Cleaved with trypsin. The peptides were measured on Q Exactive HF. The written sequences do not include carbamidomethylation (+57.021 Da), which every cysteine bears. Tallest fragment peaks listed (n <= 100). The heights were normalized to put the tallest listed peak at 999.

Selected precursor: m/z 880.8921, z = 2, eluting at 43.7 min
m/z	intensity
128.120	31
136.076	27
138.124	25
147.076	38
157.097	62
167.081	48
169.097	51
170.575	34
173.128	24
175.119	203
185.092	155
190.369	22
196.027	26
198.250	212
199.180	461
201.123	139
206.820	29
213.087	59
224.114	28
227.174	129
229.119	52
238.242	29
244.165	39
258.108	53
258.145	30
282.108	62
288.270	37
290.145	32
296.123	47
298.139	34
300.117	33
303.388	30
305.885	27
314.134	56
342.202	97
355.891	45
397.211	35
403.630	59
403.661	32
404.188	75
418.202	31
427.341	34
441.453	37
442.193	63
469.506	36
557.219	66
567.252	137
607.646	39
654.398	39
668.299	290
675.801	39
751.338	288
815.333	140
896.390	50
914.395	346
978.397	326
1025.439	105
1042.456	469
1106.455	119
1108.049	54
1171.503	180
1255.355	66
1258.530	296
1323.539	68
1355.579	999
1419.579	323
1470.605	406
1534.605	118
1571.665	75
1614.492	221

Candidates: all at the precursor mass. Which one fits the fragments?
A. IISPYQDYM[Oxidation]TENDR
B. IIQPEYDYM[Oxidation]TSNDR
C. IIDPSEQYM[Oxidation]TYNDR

IIDPSEQYM[Oxidation]TYNDR, labeled C. Matched ions (b and y): 5 for A, 5 for B and 12 for C.

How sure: 99%
Peak assignments: 136.076: immonium Y, 175.119: y1, 199.180: a2, 227.174: b2, 282.108: int DPS-H2O, 290.145: y2, 296.123: int PSE-H2O, 300.117: int DPS, 314.134: int PSE, 342.202: b3, 404.188: y3, 442.193: int PSEQ, 567.252: y4, 668.299: y5, 751.338: y6-CH4SO, 815.333: y6, 914.395: y7-CH4SO, 978.397: y7, 1042.456: y8-CH4SO, 1106.455: y8, 1171.503: y9-CH4SO, 1258.530: y10-CH4SO, 1355.579: y11-CH4SO, 1419.579: y11, 1470.605: y12-CH4SO, 1534.605: y12